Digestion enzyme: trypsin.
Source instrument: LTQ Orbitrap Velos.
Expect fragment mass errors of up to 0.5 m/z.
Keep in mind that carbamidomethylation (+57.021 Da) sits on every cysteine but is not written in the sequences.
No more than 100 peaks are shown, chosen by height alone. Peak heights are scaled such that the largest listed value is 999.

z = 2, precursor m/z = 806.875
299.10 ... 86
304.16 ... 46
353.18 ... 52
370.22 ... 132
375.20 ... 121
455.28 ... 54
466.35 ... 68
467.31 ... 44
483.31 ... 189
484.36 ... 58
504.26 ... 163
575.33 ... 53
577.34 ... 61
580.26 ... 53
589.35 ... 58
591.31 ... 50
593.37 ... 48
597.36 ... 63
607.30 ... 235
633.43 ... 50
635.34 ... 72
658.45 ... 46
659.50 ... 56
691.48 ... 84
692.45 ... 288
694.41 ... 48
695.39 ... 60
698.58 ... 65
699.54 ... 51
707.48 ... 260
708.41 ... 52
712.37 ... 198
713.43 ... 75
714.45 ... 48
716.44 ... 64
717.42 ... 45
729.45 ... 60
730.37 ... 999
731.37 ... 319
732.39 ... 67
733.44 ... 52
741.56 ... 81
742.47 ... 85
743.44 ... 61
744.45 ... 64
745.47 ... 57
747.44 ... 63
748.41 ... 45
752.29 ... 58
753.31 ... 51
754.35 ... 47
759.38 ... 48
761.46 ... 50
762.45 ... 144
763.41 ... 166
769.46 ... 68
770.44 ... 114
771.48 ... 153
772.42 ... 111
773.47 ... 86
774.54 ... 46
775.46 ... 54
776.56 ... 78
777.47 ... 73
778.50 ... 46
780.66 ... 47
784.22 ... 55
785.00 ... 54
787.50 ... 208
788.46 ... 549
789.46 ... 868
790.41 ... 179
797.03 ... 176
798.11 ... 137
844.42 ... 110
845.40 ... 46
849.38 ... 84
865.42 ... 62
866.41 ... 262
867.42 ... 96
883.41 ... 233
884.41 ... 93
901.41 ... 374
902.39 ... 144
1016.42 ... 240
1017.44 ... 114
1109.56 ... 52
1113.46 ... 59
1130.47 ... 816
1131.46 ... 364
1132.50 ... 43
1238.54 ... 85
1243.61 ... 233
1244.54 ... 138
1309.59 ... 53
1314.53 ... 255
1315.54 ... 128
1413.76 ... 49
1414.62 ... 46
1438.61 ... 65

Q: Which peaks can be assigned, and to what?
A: y(2) +ER = 304.16, y(3) +A = 375.20, y(4) +E = 504.26, y(5) +E = 633.43, y(6) +P = 730.37, y(7) +N = 844.42, y(8) +G = 901.41, y(9) +D = 1016.42, y(10) +N = 1130.47, y(11) +I = 1243.61, y(12) +A = 1314.53, y(13) +V = 1413.76, y(13)^2+ = 707.48, y(14)^2+ +Q = 771.48, b(3) +AQV = 299.10, b(4) +A = 370.22, b(5) +I = 483.31, b(6) +N = 597.36, b(7) +D = 712.37, b(8) +G = 769.46, b(9) +N = 883.41, b(11) +PE = 1109.56, b(12) +E = 1238.54, b(13) +A = 1309.59, b(14) +E = 1438.61, y(10)-17 = 1113.46, y(14)-18^2+ = 762.45, b(4)-17 = 353.18, b(5)-17 = 466.35, b(6)-17 = 580.26, b(7)-18 = 694.41, b(7)-17 = 695.39, b(8)-17 = 752.29, b(9)-18 = 865.42, b(9)-17 = 866.41, a(5) = 455.28, b(5) isotope = 484.36, b(7) isotope = 713.43, y(6) isotope = 731.37, y(7) isotope = 845.40, b(9)-17 isotope = 867.42, y(8) isotope = 902.39, y(9) isotope = 1017.44, y(10) isotope = 1131.46, y(11) isotope = 1244.54, y(12) isotope = 1315.54, y(13) isotope = 1414.62

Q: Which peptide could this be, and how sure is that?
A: AQVAINDGNPEEAER (prob. 99%)

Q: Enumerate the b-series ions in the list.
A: b3, b4, b5, b6, b7, b8, b9, b11, b12, b13 and b14.

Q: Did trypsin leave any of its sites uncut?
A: None.

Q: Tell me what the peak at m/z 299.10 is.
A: Peak at m/z 299.10, assigned b(3): the first 3 residues (AQV), charge 1+.

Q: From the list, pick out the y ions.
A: y2, y3, y4, y5, y6, y7, y8, y9, y10, y11, y12, y13 and y14.